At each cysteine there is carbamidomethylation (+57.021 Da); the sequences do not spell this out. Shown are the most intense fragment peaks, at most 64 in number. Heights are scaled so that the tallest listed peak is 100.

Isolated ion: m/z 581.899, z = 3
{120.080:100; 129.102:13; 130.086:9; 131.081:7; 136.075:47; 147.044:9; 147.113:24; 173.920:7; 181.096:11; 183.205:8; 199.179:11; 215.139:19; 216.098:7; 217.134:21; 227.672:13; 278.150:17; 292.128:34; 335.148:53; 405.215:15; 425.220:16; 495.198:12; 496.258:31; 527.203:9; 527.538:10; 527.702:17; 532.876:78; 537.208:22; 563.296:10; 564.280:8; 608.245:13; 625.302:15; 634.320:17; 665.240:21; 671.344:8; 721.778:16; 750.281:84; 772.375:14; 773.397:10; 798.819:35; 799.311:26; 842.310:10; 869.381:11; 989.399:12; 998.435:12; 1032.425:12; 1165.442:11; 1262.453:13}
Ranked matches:
#1 FPGLCDYNFASDCR + a sodium ion in place of a proton (+21.982 Da) (site open): fairly confident, 90%
Protein: Mucin-2 (MUC2, Q02817); Residues: 55-68; Species: Homo sapiens; Measured neutral mass: 1742.675 Da
Fragment assignments: 120.080 -> immonium F, 750.281 -> y12 2+, 532.876 -> y13 3+, 335.148 -> y2, 136.075 -> immonium Y, 798.819 -> y13 2+, 537.208 -> y4, 665.240 -> y10 2+, 217.134 -> a2, 721.778 -> y11 2+, 608.245 -> y5, 1032.425 -> y8, 989.399 -> b8

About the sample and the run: The sample derives from Homo sapiens. Experimental condition: material: colon biopsy tissue; clinical group: severe ulcerative colitis; treatment: none (no infliximab history). The protein sample was treated with trypsin for digestion. Tandem mass spectra were obtained on Orbitrap Exploris 480 by means of HCD fragmentation.